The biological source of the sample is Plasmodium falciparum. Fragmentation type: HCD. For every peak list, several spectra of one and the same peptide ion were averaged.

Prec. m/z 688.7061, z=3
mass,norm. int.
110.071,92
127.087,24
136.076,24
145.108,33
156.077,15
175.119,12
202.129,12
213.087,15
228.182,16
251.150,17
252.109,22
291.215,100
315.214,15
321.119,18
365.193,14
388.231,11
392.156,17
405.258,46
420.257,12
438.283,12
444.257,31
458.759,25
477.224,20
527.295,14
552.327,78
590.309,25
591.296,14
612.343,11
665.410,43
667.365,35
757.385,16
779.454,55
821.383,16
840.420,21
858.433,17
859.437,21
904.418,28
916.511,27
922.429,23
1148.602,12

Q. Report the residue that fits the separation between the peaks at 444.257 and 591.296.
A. The spacing comes out at 147.039. That corresponds to methionine (M) with oxidation, residue mass 147.035.

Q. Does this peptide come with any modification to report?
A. Yes. Modification list: an iTRAQ 4-plex tag on the N-terminus, oxidation on M4 and an iTRAQ 4-plex tag on K15.

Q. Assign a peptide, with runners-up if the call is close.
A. [iTRAQ4plex]-GIEM[Oxidation]TETILHNIFNK[iTRAQ4plex] (confident)

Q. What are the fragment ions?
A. 291.215: y1 | 110.071: imm. H | 552.327: y3 | 779.454: y5 | 405.258: y2 | 665.410: y4 | 667.365: precursor-CH4SO 3+ | 145.108: cleaved tag | 444.257: b3 | 904.418: b7-H2O | 916.511: y6 | 458.759: y6 2+ | 922.429: b7 | 252.109: int. HN | 858.433: b7-CH4SO | 251.150: int. LH | 821.383: b6 | 757.385: b6-CH4SO | 315.214: b2 | 591.296: b4 | 365.193: int. LHN | 527.295: b4-CH4SO | 202.129: b1 | 1148.602: b9 | 388.231: y2-NH3

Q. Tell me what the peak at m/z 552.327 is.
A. That peak, m/z 552.327, is y3: the last 3 residues (FNK), charge 1+.